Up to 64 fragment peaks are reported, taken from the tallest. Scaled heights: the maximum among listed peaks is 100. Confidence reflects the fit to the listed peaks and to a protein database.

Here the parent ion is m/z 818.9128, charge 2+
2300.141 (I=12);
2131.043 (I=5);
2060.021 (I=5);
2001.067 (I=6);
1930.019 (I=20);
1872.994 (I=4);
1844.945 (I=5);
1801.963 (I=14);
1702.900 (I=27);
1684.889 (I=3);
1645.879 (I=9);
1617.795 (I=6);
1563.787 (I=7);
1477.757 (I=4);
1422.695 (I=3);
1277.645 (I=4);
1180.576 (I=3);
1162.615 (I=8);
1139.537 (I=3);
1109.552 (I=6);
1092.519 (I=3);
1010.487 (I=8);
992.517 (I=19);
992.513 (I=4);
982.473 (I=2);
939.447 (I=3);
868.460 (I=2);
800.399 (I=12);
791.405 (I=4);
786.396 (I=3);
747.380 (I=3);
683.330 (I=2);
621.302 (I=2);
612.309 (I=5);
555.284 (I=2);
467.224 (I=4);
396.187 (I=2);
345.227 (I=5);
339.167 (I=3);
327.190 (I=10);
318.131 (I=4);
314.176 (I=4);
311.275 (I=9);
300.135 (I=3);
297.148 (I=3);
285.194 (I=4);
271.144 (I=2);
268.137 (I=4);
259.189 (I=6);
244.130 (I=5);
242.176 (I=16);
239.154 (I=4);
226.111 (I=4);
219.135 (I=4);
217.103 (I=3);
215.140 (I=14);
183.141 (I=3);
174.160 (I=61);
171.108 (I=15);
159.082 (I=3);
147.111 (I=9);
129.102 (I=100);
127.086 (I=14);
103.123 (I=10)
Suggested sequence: HLNQQFNGAVAQNPV
Confidence: 85%
Mods: none | Chemical formula: C71H109N23O22 | Calculated mass: 1635.8118 Da | Explained intensity: 8% | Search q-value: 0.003 | Neutral mass: 1635.811 Da | Order not shown by the fragments: H1-G8, Q12-N13, P14-V15
Fragment ions: 215.140 y(2); 555.284 b(10)^2; 939.447 b(8); 1010.487 b(9); 1092.519 b(10)-17; 1109.552 b(10); 1180.576 b(11); 1422.695 b(13)

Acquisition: For digestion, trypsin was used.